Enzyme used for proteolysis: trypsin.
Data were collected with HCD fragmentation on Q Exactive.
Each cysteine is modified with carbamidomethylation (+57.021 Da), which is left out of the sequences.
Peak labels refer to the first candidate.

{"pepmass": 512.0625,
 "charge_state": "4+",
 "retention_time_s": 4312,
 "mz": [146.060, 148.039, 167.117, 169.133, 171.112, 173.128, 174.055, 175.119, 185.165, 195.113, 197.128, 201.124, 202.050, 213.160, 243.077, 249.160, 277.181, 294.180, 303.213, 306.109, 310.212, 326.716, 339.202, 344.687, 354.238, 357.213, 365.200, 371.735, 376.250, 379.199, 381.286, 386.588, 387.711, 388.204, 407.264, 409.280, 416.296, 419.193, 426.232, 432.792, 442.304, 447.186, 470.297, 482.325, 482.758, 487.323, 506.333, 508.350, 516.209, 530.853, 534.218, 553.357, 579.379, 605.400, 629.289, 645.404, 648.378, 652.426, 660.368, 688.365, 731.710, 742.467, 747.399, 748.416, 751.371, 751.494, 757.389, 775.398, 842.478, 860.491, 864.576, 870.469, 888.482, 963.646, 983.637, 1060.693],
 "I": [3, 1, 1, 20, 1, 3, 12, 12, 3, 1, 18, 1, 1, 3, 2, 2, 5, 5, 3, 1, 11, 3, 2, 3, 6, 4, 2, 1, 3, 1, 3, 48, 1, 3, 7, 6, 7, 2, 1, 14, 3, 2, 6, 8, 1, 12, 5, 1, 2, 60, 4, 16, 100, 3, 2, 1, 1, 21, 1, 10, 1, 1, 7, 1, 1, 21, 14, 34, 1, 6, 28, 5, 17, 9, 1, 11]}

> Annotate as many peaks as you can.
y1 at 175.119; y2 at 303.213; y3 at 416.296; y4 at 553.357; y4^2 at 277.181; y5 at 652.426; y5^2 at 326.716; y6 at 751.494; y6^2 at 376.250; y7 at 864.576; y7^2 at 432.792; y8 at 963.646; y8^2 at 482.325; y9 at 1060.693; y9^2 at 530.853; y9^3 at 354.238; y10^2 at 579.379; y10^3 at 386.588; b3 at 357.213; b4 at 470.297; b5 at 688.365; b5^2 at 344.687; b6 at 775.398; b6^2 at 388.204; b7 at 888.482; b3-H2O at 339.202; b6-H2O at 757.389; b6-H2O^2 at 379.199; b7-H2O at 870.469; a4 at 442.304; a5 at 660.368; a6 at 747.399; a7 at 860.491; int(PP-CO) at 167.117; int(PV-CO) at 169.133; int(SL-CO) at 173.128; int(VL-CO) at 185.165; int(PP) at 195.113; int(PV) at 197.128; int(SL) at 201.124; int(VL) at 213.160; int(PPV) at 294.180; int(W[Dioxidation]S) at 306.109; int(PVL) at 310.212; int(LPPV) at 407.264; int(PVLV) at 409.280; int(LW[Dioxidation]S) at 419.193; int(DLW[Dioxidation]) at 447.186; int(PPVLV) at 506.333; int(PVLVV) at 508.350; int(DLW[Dioxidation]S) at 534.218; int(PPVLVV) at 605.400; int(PVLVVH) at 645.404

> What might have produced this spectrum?
1) KLDLW[Dioxidation]SLPPVLVVHLKR (confidence 90%)

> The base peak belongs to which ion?
That peak, m/z 579.379, is y10^2: the last 10 residues (PPVLVVHLKR), charge 2+.

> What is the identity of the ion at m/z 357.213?
mz=357.213; ion=b3; description=the first 3 residues (KLD), charge 1+